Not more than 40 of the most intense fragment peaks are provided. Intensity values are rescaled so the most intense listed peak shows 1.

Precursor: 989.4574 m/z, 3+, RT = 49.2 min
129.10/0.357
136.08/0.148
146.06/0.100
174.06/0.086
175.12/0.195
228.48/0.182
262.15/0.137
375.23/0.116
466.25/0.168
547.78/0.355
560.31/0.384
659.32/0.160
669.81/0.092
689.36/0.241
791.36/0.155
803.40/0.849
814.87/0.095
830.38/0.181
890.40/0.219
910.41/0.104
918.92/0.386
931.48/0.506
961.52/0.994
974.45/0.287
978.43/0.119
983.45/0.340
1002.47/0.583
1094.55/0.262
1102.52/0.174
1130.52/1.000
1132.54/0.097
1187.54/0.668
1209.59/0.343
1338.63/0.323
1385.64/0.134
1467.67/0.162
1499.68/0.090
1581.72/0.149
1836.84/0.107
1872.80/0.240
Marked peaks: y1 175.12, y2 262.15, y3 375.23, y5 560.31, y6 689.36, y7 803.40, y8++ 466.25, y9 1094.55, y9++ 547.78, y10 1209.59, y11 1338.63, y11++ 669.81, y12 1467.67, y13 1581.72, y13++ 791.36, y15++ 890.40, y16 1836.84, y16++ 918.92, b1 174.06, b5 659.32, b7 830.38, b9 1002.47, b10 1130.52, b11 1187.54, b13 1385.64, b14 1499.68, b15++ 814.87, b17 1872.80, y16-NH3++ 910.41, a1 146.06, a10 1102.52, p-H2O+++ 983.45, immonium Y 136.08
Candidate: (ac)-MESLRGNTAQGPTNEEDYKNEGQLSR
ID confidence: secure, 99%
Alternative assignments: none
Formula: C120H192N38O48S
Calculated monoisotopic mass: 2965.3472 Da
Precursor mass error: +1.1 ppm
Intensity explained: 77%
Bond coverage: 18 of 25
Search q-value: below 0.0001
Source protein: Zinc finger protein 391 (ZNF391, Q9UJN7)
Position in protein: 1-26
Protein's organism: Homo sapiens
Precursor neutral mass: 2965.350 Da

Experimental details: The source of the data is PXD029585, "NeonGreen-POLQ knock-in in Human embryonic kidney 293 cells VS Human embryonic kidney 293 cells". Species sampled: Homo sapiens. Experimental condition: strain: HEK-293T; material: nuclear extract; extract: mNeonGreen-Trap immunoprecipitation. Proteolytic enzyme: trypsin. The fragmentation method was HCD, and the measurements were made on Orbitrap Exploris 480.